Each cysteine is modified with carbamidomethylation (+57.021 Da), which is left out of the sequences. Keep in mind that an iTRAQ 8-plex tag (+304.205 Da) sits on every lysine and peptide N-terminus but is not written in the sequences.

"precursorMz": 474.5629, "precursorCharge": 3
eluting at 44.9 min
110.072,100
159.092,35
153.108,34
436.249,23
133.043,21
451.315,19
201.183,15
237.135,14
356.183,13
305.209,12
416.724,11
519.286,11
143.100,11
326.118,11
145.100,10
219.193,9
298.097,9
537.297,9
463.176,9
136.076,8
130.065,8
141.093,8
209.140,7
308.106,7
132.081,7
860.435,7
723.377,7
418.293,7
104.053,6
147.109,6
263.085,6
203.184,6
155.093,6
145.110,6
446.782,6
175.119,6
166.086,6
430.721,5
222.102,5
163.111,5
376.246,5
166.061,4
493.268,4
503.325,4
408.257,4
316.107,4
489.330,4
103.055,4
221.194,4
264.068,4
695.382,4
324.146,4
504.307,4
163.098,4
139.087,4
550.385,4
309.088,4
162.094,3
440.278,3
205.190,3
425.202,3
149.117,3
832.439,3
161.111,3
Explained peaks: 104.053: M immonium | 110.072: H immonium | 133.043: C(cam) immonium | 159.092: W immonium | 166.086: y1 | 305.209: tag ion | 308.106: y2-H2O | 326.118: y2 | 408.257: a1 | 430.721: b4++ | 436.249: b1 | 463.176: y3 | 519.286: b2-H2O | 537.297: b2 | 695.382: a3 | 723.377: b3 | 832.439: a4 | 860.435: b4
Proposed peptide: MTWHVHCF (99%)
PTMs: only the fixed ones; Monoisotopic mass: 1420.6687 Da; Error: -1.3 ppm; Intensity explained: 46%; Bond coverage: 7 of 7; Neutral mass: 1420.667 Da; Peptide ends: one end was not made by the enzyme

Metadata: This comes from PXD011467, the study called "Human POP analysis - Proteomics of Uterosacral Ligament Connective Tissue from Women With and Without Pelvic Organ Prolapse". Derived from Homo sapiens. The study looks for proteins that differ in uterosacral ligament connective tissue between women with pelvic organ prolapse and control women. Tissue from four prolapse patients and four controls was labelled with iTRAQ, and the labelled samples were pooled and analysed together; candidates were checked by western blot. Sample conditions: material: uterosacral ligament connective tissue. Protein cleavage by trypsin. The instrument was Q Exactive.